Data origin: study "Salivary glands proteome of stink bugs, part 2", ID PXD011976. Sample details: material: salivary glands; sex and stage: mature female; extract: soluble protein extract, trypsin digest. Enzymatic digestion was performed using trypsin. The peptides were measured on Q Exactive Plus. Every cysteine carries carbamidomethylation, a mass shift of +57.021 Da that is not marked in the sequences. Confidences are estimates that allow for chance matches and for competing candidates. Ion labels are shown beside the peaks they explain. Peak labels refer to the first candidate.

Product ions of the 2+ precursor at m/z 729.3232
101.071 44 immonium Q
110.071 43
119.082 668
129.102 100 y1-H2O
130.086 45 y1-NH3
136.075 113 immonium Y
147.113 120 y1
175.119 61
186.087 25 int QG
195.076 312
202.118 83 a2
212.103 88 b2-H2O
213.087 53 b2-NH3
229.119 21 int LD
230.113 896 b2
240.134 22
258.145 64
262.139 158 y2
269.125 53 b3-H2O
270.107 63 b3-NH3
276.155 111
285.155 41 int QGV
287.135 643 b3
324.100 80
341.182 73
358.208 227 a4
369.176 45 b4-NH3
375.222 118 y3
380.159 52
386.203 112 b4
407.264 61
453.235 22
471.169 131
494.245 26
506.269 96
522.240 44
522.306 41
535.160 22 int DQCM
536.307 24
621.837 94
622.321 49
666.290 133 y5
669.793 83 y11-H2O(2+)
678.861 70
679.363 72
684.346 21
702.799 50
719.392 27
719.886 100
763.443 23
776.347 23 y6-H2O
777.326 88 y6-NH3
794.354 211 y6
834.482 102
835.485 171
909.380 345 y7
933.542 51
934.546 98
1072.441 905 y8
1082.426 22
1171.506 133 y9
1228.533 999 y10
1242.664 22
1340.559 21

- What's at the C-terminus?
  Lysine, written K.

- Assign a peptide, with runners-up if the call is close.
  TQGVYDQCMLDK
Estimated confidence: 99%
Also possible: n/a
Another precursor seems to contribute: VNGGGHVAQIYAIR [z=2] - y1 175.119, b6 522.240, y4 522.306, y6 763.443, y7 834.482